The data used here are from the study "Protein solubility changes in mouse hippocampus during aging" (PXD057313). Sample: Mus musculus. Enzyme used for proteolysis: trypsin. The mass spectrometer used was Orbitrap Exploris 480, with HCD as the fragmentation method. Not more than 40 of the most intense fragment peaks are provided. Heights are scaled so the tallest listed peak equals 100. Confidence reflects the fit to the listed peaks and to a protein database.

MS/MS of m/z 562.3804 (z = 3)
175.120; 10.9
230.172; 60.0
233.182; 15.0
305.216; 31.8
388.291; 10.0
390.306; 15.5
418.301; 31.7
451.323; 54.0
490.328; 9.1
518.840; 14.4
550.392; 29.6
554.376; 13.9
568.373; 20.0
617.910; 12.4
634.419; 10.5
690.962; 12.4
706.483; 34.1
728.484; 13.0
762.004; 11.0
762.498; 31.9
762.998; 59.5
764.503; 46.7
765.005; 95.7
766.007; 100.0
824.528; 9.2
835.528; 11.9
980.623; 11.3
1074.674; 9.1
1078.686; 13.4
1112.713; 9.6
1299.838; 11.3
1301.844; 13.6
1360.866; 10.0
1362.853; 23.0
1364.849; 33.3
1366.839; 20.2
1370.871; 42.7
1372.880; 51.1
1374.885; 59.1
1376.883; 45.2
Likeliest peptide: [TMTpro]-IK[TMTpro]EGVVK[TMTpro]
How sure: 99%
Alternative assignments: nothing close
Theoretical neutral mass: 1684.1069 Da
Explained intensity: 25%
Bonds covered: 6 of 6
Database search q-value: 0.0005
Protein: 1,5-anhydro-D-fructose reductase (Akr1e2, Q9DCT1)
Order not shown by the fragments: none
Annotated peaks:
| m/z | ion |
|---|---|
| 451.323 | y1+ |
| 550.392 | y2+ |
| 706.483 | y4+ |
| 835.528 | y5+ |
| 634.419 | y6++ |
| 418.301 | b1+ |
| 490.328 | b3++ |
| 518.840 | b4++ |
| 568.373 | b5++ |
| 617.910 | b6++ |
| 390.306 | a1+ |
| 305.216 | intact tag |